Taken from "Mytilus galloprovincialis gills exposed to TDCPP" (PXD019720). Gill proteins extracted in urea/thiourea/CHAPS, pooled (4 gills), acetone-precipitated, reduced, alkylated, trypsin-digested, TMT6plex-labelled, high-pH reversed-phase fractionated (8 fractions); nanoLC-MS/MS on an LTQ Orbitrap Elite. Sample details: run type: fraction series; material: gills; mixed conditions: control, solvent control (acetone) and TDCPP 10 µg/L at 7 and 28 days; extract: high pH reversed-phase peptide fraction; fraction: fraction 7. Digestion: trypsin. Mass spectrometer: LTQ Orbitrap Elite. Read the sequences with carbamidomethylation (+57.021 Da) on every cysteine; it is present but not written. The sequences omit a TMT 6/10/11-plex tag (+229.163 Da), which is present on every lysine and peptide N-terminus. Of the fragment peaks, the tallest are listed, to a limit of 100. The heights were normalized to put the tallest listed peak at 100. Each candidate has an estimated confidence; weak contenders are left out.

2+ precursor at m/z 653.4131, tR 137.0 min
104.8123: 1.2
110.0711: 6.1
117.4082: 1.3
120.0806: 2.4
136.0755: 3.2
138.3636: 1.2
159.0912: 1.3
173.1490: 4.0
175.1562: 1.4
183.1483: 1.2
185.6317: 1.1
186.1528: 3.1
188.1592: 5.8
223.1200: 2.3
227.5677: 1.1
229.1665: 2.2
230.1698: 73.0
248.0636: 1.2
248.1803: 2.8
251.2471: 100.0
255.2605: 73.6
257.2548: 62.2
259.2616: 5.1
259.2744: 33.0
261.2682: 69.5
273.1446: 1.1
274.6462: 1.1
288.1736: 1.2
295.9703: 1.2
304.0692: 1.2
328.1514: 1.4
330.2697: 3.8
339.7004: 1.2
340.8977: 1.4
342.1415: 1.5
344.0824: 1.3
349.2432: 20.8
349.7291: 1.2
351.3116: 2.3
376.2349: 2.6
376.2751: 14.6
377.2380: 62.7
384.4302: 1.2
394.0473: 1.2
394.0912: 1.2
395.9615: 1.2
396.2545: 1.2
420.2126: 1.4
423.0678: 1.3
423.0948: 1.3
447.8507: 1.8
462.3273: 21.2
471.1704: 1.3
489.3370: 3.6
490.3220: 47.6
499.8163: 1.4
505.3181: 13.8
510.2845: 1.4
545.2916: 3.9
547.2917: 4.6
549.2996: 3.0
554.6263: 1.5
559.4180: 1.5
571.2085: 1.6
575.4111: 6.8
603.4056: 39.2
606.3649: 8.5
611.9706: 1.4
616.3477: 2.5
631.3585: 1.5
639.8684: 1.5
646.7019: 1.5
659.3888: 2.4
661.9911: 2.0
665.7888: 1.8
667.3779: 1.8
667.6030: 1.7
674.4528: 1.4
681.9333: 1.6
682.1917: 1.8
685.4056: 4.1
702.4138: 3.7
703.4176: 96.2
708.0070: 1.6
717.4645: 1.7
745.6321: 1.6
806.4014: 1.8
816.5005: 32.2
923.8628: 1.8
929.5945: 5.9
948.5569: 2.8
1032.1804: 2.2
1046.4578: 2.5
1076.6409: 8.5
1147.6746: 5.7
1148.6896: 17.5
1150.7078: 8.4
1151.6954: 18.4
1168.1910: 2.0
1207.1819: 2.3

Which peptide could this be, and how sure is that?
FILPTEK
Confidence: firm, 99%

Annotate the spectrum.
y4 at 703.4176 | intact tag at 230.1698 | b1 at 377.2380 | b2 at 490.3220 | b3 at 603.4056 | y5 at 816.5005 | a2 at 462.3273 | a1 at 349.2432 | y1 at 376.2751 | y2 at 505.3181 | y3 at 606.3649 | a3 at 575.4111 | y4-H2O at 685.4056 | imm F at 120.0806 | int(PTE) at 328.1514

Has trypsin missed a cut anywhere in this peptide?
Count: 0.

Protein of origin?
EML-like second beta-propeller domain-containing protein (MGAL_10B092170B, A0A8B6GWZ7), residues 108 to 114; number of other genes with the same peptide: 1.